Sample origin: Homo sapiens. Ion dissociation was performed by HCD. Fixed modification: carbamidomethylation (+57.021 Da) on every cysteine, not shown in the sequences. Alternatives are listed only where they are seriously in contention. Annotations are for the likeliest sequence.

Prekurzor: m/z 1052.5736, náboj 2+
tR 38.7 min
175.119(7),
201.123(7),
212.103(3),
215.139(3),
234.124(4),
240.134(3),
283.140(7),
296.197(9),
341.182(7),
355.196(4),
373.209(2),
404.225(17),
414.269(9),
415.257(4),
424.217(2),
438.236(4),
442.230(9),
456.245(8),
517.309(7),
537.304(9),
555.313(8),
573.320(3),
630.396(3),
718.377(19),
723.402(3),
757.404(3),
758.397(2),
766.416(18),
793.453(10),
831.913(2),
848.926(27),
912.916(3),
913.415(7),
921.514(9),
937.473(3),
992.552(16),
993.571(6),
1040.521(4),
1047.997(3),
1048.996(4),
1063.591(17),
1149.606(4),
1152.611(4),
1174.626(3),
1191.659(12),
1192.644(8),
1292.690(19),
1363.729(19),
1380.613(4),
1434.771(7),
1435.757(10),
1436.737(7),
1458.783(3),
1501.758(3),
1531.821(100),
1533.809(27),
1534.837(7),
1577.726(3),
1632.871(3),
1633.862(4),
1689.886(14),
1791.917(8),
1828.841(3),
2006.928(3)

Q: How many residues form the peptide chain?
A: Length: 20 residues.

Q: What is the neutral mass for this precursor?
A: With 1.00728 as the proton mass, (m/z − 1.00728) × 2 = 2103.133 Da.

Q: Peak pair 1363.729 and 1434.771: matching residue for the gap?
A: Difference 71.042, in line with alanine (A) (residue mass 71.037).

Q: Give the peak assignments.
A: y14+ 1531.821; y12+ 1363.729; y11+ 1292.690; y14++ 766.416; y9+ 1063.591; y3+ 404.225; y8+ 992.552; y16+ 1689.886; y10+ 1191.659; y6+ 793.453; b3-H2O+ 296.197; y7+ 921.514; b6-H2O+ 555.313; y1+ 175.119; y13+ 1434.771; TPAA internal 341.182; y4+ 517.309; b2+ 201.123; y15+ M+1 1633.862; b4+ 415.257; PAA internal 240.134; y5+ 630.396; b8-H2O+ 723.402; y14-H2O++ 757.404; y10-NH3+ 1174.626; y15+ 1632.871; TI internal 215.139; b6+ 573.320; TITG internal 373.209

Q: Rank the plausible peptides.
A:
1. VTITGTPAATQAAQYLITQR [firm]

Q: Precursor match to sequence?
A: Using the theoretical m/z of 1052.5735, one obtains an error of +0.1 ppm.